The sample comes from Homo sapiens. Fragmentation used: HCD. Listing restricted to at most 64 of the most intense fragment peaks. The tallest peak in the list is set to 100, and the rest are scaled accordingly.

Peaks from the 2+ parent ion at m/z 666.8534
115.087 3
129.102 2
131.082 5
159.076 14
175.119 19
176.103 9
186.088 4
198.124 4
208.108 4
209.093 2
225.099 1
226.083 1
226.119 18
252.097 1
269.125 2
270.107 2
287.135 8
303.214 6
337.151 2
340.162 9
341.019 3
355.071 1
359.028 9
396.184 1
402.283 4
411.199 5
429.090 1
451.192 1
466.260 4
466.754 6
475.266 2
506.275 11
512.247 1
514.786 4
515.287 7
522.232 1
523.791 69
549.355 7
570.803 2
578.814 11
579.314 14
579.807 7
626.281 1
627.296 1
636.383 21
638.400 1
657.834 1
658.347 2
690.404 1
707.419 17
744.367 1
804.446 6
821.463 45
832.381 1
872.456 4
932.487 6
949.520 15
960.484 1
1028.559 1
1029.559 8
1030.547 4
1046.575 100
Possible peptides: {"TGQPQNASFVKR": 0.99}
Mods: none
Elemental formula: C57H93N19O18
Monoisotopic mass: 1331.6946 Da
Error: -1.8 ppm
Matched intensity: 80%
Cleavages seen: 10 of 11
Order not shown by the fragments: T1-G2
Assignments:
mz,ion
175.119,y1 +R
303.214,y2 +K
402.283,y3 +V
549.355,y4 +F
636.383,y5 +S
707.419,y6 +A
821.463,y7 +N
949.520,y8 +Q
475.266,y8^2
1046.575,y9 +P
523.791,y9^2
159.076,b2 +TG
287.135,b3 +Q
512.247,b5 +PQ
932.487,y8-NH3
466.260,y8-H2O^2
466.754,y8-NH3^2
1028.559,y9-H2O
514.786,y9-H2O^2
578.814,y10-H2O^2
269.125,b3-H2O
270.107,b3-NH3
131.082,a2
658.347,precursor-NH3^2
186.088,internal GQ
198.124,internal QP-CO
226.119,internal QP
340.162,internal PQN
411.199,internal GQPQ
579.314,y10-H2O^2 isotope